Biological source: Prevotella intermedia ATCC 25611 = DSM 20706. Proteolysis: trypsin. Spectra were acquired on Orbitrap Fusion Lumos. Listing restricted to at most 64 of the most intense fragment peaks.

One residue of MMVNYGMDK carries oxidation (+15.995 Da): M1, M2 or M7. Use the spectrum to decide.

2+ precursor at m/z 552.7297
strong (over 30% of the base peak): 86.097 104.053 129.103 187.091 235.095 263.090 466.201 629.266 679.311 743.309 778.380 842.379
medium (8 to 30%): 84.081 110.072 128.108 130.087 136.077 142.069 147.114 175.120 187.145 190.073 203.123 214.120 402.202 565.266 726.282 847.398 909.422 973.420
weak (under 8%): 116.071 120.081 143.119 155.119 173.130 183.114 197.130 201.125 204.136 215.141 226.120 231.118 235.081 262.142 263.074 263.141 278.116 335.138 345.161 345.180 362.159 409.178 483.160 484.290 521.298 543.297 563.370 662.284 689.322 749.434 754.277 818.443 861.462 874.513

Site: M7. Peptide: MMVNYGM(ox)DK. For b_2 at 263.090, y_6 at 743.309 and y_7 at 842.379, M7 gives a match and placement on M2 gives none. Evidence: b_2 at 263.090, y_6 at 743.309 and y_7 at 842.379. Fits M7. Does not fit M1.

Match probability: 0.99
Identified fragments: {"imm. K-NH3": 84.08, "imm. M": 104.05, "y_1-H2O": 129.10, "y_1-NH3": 130.09, "imm. Y": 136.08, "y_1": 147.11, "int MV-CO": 203.12, "int VN": 214.12, "int MV": 231.12, "a_2": 235.10, "y_2": 262.14, "int M(ox)D": 263.07, "b_2": 263.09, "int NY": 278.12, "int NYG": 335.14, "int MVN": 345.16, "y_3-CH4SO": 345.18, "b_3": 362.16, "y_4-CH4SO": 402.20, "y_3": 409.18, "y_4": 466.20, "int YGM(ox)D": 483.16, "y_5-CH4SO": 565.27, "y_5": 629.27, "y_6-CH4SO": 679.31, "y_6-NH3": 726.28, "y_6": 743.31, "y_7-CH4SO": 778.38, "y_7": 842.38, "y_8-CH4SO": 909.42, "y_8": 973.42}